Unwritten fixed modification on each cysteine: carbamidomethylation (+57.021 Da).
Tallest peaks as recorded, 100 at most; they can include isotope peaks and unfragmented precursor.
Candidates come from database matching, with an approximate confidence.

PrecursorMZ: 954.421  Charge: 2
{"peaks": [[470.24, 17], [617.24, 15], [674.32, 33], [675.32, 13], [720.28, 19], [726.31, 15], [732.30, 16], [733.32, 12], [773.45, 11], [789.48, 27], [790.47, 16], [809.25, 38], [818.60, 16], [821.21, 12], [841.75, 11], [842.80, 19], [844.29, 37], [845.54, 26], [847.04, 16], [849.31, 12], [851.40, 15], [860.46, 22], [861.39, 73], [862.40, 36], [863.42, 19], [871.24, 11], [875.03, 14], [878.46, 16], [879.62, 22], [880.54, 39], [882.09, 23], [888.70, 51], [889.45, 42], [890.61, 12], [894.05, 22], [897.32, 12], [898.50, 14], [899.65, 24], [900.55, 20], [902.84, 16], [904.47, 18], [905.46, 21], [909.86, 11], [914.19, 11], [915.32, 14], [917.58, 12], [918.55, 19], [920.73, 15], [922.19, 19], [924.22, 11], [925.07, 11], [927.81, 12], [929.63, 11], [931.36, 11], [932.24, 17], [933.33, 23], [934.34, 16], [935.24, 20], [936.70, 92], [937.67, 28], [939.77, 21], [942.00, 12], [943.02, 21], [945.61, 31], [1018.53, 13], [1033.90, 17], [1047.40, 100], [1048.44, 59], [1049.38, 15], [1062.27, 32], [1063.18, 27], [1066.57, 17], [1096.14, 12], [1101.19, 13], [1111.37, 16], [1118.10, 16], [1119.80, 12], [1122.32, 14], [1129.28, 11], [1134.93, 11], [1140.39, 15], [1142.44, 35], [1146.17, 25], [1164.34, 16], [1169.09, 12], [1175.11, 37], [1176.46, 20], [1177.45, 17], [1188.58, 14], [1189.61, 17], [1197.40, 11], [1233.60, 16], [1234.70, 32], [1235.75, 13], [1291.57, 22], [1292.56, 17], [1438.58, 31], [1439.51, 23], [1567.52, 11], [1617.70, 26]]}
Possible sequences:
1. NILEFDEPTENDAQCL [90%]
Formula: C80H122N20O32S
Monoisotopic mass: 1906.8255 Da
Intensity explained: 26%
Bond coverage: 7 of 15
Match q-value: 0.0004
Species: Homo sapiens
Order not shown by the fragments: N1-L3, P8-T9, N11-L16
Assigned peaks: y6 (720.28), y7 (849.31), y9 (1047.40), y10 (1176.46), y11 (1291.57), y12 (1438.58), y13 (1567.52), b4 (470.24), b5 (617.24), b6 (732.30), b7 (861.39), b10 (1188.58), b7-NH3 (844.29), parent-H2O++ (945.61), b7 13C (862.40), y9 13C (1048.44), y10 13C (1177.45), y11 13C (1292.56), y12 13C (1439.51)

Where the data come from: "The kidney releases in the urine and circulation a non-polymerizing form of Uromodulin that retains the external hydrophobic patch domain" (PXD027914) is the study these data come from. Sample source (organism): Homo sapiens. Sample conditions: method: Orbitrap Fusion Lumos, chymotrypsin digest, CID. The protease here was chymotrypsin. Fragmentation | CID. Fragments were measured at unit resolution, so match them within 0.5 m/z.